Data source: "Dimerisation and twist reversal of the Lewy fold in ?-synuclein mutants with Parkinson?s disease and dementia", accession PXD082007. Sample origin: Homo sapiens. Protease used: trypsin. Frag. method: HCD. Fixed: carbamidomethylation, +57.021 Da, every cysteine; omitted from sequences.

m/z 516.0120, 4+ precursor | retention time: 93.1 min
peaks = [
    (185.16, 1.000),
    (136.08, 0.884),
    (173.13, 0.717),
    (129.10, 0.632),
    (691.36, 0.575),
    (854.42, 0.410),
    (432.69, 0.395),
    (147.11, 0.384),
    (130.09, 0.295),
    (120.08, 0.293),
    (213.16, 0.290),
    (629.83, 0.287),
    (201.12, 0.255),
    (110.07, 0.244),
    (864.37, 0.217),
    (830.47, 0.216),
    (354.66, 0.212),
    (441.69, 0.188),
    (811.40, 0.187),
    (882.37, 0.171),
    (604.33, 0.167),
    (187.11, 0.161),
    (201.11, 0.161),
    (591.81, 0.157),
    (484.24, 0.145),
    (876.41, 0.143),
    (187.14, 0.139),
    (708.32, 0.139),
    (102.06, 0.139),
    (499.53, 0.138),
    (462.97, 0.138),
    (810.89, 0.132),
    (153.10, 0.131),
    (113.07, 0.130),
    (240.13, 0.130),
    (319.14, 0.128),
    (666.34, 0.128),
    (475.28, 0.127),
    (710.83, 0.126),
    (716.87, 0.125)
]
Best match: LVPMAAHEASSLYSEEKAK
Confidence in the match: 90%
PTMs: none
Chemical formula: C90H145N23O30S
Theoretical neutral mass: 2060.0248 Da
Mass error: -2.9 ppm
Backbone bonds with an ion: 8 of 18
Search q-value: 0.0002
Protein match: Tyrosine-protein phosphatase non-receptor type 23 (PTPN23, Q9H3S7)
Residues: 360-378
Protein's organism: Homo sapiens
Order taken from the database: L1-V2, A5-L12, E16-A18
Peak annotations: 102.06: immonium E | 110.07: immonium H | 129.10: y1-H2O+ | 130.09: y1-NH3+ | 136.08: immonium Y | 147.11: y1+ | 185.16: a2+ | 201.12: y2-NH3+ | 213.16: b2+ | 462.97: y17++++ | 475.28: y4+ | 604.33: y5+ | 691.36: y6+ | 810.89: y15++ | 811.40: y15++ isotope | 854.42: y7+ | 876.41: y16++